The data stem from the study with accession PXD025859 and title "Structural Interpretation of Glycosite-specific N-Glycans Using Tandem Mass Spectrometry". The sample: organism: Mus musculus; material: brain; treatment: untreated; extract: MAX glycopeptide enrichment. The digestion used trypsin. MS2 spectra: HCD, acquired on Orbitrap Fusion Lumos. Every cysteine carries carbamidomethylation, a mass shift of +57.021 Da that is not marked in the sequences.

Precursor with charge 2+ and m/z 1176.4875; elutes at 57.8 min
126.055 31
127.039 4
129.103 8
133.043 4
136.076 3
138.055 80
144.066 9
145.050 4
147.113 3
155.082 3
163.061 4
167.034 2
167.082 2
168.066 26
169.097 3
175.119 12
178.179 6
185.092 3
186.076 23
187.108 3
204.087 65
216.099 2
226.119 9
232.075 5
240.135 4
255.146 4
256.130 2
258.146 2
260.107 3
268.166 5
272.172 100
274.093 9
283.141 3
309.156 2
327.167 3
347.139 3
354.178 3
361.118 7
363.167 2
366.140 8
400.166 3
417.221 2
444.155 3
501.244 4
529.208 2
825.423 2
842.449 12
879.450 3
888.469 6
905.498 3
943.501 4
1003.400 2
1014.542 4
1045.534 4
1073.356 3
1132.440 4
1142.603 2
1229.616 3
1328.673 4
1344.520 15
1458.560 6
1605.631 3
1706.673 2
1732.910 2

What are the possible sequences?
VSVCAETFNPDEEEEDNDPR (0.99)

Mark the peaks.
272.172 is y2+, 1344.520 is y11+, 175.119 is y1+, 361.118 is int. CAE, 1458.560 is y12+, 268.166 is b3-H2O+, 133.043 is immonium C(cam), 1132.440 is y9+, 255.146 is y2-NH3+, 501.244 is y4+, 1605.631 is y13+, 169.097 is b2-H2O+, 187.108 is b2+, 347.139 is int. SVC, 363.167 is int. TFN, 1003.400 is y8+, 1706.673 is y14+

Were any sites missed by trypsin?
It has none.